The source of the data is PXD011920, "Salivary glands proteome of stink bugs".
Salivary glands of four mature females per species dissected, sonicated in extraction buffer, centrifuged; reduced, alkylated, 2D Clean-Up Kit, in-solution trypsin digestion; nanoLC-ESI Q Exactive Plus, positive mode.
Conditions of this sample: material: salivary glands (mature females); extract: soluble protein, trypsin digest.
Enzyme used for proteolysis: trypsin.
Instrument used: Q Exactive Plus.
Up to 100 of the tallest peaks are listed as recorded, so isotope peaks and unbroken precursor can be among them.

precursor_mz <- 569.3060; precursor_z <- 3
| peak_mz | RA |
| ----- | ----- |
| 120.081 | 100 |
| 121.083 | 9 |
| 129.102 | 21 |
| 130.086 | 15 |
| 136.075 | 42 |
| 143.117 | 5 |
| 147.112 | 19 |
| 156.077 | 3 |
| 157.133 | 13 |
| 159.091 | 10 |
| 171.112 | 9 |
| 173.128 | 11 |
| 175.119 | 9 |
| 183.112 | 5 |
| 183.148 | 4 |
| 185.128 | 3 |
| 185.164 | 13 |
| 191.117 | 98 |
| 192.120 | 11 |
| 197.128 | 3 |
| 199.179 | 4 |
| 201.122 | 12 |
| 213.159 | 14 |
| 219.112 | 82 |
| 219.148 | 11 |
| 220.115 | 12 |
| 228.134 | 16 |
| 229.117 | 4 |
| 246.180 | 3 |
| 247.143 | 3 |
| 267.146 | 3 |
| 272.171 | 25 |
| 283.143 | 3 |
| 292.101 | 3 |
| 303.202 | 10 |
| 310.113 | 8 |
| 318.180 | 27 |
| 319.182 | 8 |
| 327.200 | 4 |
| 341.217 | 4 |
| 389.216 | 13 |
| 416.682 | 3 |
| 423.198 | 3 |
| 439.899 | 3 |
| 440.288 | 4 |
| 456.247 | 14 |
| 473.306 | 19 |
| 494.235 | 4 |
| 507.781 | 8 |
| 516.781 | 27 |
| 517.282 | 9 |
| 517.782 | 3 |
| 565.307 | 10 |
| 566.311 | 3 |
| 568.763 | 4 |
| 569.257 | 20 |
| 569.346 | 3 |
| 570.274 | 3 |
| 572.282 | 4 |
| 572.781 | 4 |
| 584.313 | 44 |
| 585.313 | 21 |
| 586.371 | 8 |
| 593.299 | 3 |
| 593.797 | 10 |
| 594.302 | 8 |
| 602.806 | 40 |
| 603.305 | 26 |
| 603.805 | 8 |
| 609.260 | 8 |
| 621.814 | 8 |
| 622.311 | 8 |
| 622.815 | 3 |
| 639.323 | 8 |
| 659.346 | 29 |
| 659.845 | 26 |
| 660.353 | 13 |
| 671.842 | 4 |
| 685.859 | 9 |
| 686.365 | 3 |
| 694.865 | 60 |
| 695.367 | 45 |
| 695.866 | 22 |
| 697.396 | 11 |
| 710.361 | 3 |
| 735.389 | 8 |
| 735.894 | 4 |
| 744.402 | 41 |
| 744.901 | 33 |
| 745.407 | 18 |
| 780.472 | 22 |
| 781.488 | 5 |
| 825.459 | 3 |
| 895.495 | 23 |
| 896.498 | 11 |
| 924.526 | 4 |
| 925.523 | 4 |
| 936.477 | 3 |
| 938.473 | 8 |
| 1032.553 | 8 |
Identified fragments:
- y1, 147.11
- y2, 246.18
- y3, 303.20
- y5, 473.31
- y8, 780.47
- y9, 895.50
- y10, 1032.55
- y10²⁺, 516.78
- y12²⁺, 602.81
- y13²⁺, 659.35
- y14²⁺, 694.87
- y15²⁺, 744.40
- b2, 219.11
- b3, 318.18
- b4, 389.22
- y1-H2O, 129.10
- y1-NH3, 130.09
- y12-H2O²⁺, 593.80
- y14-H2O²⁺, 685.86
- y15-H2O²⁺, 735.39
- a2, 191.12
- internal VA-CO, 143.12
- internal AI-CO, 157.13
- internal VA, 171.11
- internal AI, 185.13
- internal FV-CO, 219.15
- internal GLG, 228.13
- internal FV, 247.14
- internal GDH, 310.11
- internal GLGV, 327.20
- internal VAIG, 341.22
- internal IGDH, 423.20
- imm(F), 120.08
- imm(F) isotope, 121.08
- a2 isotope, 192.12
- b2 isotope, 220.12
- b3 isotope, 319.18
- y10²⁺ isotope, 517.28
- y10²⁺ 2nd isotope, 517.78
- y12-H2O²⁺ isotope, 594.30
- y12²⁺ isotope, 603.31
- y12²⁺ 2nd isotope, 603.81
- y13²⁺ isotope, 659.85
- y13²⁺ 2nd isotope, 660.35
- y14-H2O²⁺ isotope, 686.37
- y14²⁺ isotope, 695.37
- y14²⁺ 2nd isotope, 695.87
- y15-H2O²⁺ isotope, 735.89
- y15²⁺ isotope, 744.90
- y15²⁺ 2nd isotope, 745.41
- y9 isotope, 896.50
Shortlist:
#1 AFVAIGDHN(deam)GHIGLGVK (confidence 99%)
Calculated monoisotopic mass: 1704.8948 Da
Mass error: +0.8 ppm
Explained intensity: 71%
Bonds covered: 11 of 16
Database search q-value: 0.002
Measured neutral mass: 1704.896 Da
Residues whose order the peaks leave open: A1-F2, G6-D7, G10-I12, G13-L14